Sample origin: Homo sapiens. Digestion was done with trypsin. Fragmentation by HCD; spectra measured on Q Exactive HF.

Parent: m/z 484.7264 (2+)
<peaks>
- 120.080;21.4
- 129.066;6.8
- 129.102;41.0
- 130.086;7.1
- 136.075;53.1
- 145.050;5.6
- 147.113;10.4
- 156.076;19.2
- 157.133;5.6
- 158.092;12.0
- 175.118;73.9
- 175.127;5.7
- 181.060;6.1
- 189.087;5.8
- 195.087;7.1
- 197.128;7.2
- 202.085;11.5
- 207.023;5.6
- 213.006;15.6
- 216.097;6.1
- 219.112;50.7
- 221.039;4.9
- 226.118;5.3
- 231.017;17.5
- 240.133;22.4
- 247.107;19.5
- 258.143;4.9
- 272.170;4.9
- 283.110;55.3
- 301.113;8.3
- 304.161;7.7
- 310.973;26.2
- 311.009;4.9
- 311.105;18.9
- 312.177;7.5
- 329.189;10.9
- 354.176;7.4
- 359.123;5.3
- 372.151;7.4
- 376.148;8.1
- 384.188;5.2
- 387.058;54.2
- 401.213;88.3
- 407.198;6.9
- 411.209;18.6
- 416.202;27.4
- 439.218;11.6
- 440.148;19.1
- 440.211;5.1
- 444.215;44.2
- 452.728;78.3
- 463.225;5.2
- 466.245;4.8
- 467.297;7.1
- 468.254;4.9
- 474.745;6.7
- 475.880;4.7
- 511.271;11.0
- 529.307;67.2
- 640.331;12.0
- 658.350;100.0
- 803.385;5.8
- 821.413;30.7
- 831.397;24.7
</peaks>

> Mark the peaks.
658.350,y5
401.213,y3
452.728,precursor-CH4SO(2+)
175.118,y1
529.307,y4
283.110,a2
136.075,imm(Y)
821.413,y6
240.133,int. EK-H2O
247.107,b2-CH4SO
440.148,b3
311.105,b2
411.209,y6(2+)
158.092,y1-NH3
376.148,b3-CH4SO
304.161,y2
384.188,y3-NH3
258.143,int. EK

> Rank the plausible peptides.
M[+15.9949]YEKPER [secure]

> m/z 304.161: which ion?
The signal at m/z 304.161 is annotated y2: the last 2 residues (ER), charge 1+.

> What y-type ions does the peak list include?
y1, y2, y3, y4, y5 and y6.

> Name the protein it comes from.
Deoxycytidine kinase (DCK, P27707), residues 85 to 91.